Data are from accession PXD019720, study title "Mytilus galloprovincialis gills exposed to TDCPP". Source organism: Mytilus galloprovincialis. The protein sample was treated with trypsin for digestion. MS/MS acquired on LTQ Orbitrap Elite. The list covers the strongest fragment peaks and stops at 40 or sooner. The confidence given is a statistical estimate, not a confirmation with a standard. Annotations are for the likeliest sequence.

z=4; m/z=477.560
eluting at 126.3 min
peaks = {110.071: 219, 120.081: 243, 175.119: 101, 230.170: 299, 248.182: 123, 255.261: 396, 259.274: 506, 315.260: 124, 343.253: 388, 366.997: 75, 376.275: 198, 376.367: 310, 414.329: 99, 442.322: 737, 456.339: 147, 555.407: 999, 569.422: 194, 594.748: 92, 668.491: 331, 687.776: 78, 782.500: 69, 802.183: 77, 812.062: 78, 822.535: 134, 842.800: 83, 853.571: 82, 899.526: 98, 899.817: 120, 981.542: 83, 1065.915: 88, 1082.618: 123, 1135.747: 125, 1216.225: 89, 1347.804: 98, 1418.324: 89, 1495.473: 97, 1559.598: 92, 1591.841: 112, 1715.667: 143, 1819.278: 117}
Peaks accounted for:
* 376.275 = y1+ +K[+229.1629]
* 343.253 = b1+ +[+229.1629]-L
* 442.322 = b2+ +V
* 555.407 = b3+ +I
* 668.491 = b4+ +I
* 853.571 = b6+ +AN
* 822.535 = y5-NH3+
* 315.260 = a1+
* 414.329 = a2+
* 230.170 = intact tag
Call: [+229.1629]-LVIIANNTPPLRK[+229.1629] - almost certain
Modified residues: a TMT 6/10/11-plex tag on the N-terminus and a TMT 6/10/11-plex tag on K13
Elemental formula: C82[13C]8H157N21[15N]2O21
Theoretical neutral mass: 1906.2133 Da
Share of listed intensity explained: 44%
Source protein: Large ribosomal subunit protein eL30 (MGAL_10B079550, A0A8B6BUM1)
Location: 45-57
Taxon: Mytilus galloprovincialis